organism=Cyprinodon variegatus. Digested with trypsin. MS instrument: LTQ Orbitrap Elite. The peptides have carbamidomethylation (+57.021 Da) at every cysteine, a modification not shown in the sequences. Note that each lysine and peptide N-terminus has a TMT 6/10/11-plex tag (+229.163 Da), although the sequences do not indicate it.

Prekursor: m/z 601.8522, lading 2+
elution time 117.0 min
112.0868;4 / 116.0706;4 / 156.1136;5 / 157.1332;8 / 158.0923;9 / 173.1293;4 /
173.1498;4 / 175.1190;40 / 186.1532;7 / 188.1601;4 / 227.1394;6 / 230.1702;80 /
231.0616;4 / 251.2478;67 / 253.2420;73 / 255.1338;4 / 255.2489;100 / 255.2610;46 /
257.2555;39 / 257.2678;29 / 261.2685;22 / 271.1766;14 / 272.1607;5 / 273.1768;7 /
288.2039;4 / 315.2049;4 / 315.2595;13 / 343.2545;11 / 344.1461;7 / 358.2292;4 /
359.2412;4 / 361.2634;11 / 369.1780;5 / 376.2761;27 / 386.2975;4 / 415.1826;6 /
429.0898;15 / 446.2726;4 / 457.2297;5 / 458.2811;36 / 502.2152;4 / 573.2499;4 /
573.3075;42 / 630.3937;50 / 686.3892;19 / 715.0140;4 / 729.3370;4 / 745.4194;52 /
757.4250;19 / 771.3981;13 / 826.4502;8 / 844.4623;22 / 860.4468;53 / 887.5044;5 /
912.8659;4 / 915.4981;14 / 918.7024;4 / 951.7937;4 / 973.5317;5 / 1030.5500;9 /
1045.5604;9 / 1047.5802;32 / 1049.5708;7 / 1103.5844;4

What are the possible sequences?
LN[+0.9840]DLASAIR
Certainty: 0.99
Not ruled out: nothing close

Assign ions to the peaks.
112.0868 is imm(R-NH3) | 158.0923 is y1-NH3 | 175.1190 is y1 | 230.1702 is cleaved tag | 271.1766 is y2-NH3 | 272.1607 is int LAS | 288.2039 is y2 | 315.2595 is a1 | 343.2545 is b1 | 344.1461 is int N[+0.9840]DL | 359.2412 is y3 | 415.1826 is int N[+0.9840]DLA | 446.2726 is y4 | 458.2811 is b2 | 573.3075 is b3 | 630.3937 is y6 | 686.3892 is b4 | 745.4194 is y7 | 757.4250 is b5 | 826.4502 is b6-H2O | 844.4623 is b6 | 860.4468 is y8 | 887.5044 is a7 | 915.4981 is b7

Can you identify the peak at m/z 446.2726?
At m/z 446.2726 the ion is y4, which denotes the last 4 residues (SAIR), charge 1+.